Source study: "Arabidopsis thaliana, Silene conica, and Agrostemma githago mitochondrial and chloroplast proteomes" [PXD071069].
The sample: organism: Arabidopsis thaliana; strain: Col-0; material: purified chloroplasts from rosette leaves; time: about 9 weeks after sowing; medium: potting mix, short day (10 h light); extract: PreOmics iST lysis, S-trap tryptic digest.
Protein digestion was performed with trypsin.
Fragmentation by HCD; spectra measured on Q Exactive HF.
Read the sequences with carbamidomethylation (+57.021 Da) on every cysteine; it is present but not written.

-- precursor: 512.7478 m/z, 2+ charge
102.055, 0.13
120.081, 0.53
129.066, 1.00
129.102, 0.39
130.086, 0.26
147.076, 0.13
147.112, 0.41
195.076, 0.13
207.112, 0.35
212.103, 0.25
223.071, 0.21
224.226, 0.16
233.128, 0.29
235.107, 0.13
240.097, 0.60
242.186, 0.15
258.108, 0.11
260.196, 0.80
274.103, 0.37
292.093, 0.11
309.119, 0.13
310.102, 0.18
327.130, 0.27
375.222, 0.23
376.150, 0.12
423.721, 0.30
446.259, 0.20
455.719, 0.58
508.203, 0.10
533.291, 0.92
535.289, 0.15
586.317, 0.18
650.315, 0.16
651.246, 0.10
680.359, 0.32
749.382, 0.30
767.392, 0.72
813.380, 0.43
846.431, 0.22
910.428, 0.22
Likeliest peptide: EQSFSADLK
Certainty: 0.90
Modified residues: none
Elemental formula: C44H69N11O17
Mass error: -6.1 ppm
Bond coverage: 7 of 8
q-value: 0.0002
Neutral mass: 1023.481 Da
Residues whose order the peaks leave open: E1-Q2
Peak labels: 102.055 a1; 120.081 imm(F); 129.102 y1-H2O; 130.086 y1-NH3; 147.112 y1; 207.112 internal-SF-CO; 235.107 internal-SF; 240.097 b2-H2O; 242.186 y2-H2O; 258.108 b2; 260.196 y2; 274.103 internal-SAD; 327.130 b3-H2O; 375.222 y3; 446.259 y4; 533.291 y5; 680.359 y6; 749.382 y7-H2O; 767.392 y7